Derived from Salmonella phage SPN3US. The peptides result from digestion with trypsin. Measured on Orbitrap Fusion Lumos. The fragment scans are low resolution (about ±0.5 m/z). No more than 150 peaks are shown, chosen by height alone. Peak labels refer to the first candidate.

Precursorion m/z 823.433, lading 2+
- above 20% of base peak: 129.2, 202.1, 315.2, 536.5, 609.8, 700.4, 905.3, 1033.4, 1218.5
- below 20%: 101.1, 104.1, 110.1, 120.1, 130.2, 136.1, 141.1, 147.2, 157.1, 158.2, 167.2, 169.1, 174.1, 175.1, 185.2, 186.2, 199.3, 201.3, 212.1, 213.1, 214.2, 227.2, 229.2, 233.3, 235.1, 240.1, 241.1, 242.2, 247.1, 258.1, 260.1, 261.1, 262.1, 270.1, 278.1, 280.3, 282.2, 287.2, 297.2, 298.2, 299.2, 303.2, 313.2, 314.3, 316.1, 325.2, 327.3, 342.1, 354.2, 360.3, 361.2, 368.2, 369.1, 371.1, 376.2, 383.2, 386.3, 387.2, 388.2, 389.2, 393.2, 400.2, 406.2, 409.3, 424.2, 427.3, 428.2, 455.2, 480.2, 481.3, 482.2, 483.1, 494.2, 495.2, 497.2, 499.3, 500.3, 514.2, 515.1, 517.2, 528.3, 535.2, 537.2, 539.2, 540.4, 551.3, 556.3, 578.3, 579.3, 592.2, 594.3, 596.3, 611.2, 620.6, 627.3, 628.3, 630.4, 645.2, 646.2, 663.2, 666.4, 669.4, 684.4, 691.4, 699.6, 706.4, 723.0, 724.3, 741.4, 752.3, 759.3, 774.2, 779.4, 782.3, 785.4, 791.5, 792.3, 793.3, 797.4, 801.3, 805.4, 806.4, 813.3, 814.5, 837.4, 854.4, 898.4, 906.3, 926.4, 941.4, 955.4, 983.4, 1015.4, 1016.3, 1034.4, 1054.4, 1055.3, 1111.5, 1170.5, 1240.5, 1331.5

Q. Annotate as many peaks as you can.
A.
- 147.2: y1+
- 278.1: y2+
- 406.2: y3+
- 535.2: y4+
- 663.2: y5+
- 792.3: y6+
- 905.3: y7+
- 1033.4: y8+
- 1218.5: y9+
- 609.8: y9++
- 666.4: y10++
- 202.1: b2+
- 315.2: b3+
- 428.2: b4+
- 741.4: b6+
- 854.4: b7+
- 1240.5: b10+
- 129.2: y1-H2O+
- 388.2: y3-H2O+
- 389.2: y3-NH3+
- 185.2: b2-NH3+
- 297.2: b3-H2O+
- 596.3: b5-NH3+
- 174.1: a2+
- 287.2: a3+
- 400.2: a4+
- 814.5: precursor-H2O++
- 104.1: immonium M
- 793.3: y6+ isotope
- 906.3: y7+ isotope
- 1034.4: y8+ isotope

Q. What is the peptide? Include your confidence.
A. {"SNIIK[Carbamidomethyl]QLEQEQMK": "90%"}

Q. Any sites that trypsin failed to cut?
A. None.

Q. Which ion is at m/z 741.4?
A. Peak at m/z 741.4, assigned b6+: the first 6 residues (SNIIKQ), charge 1+.

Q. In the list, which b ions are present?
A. b2, b3, b4, b6, b7 and b10.

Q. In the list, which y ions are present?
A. y1, y2, y3, y4, y5, y6, y7, y8, y9 and y10.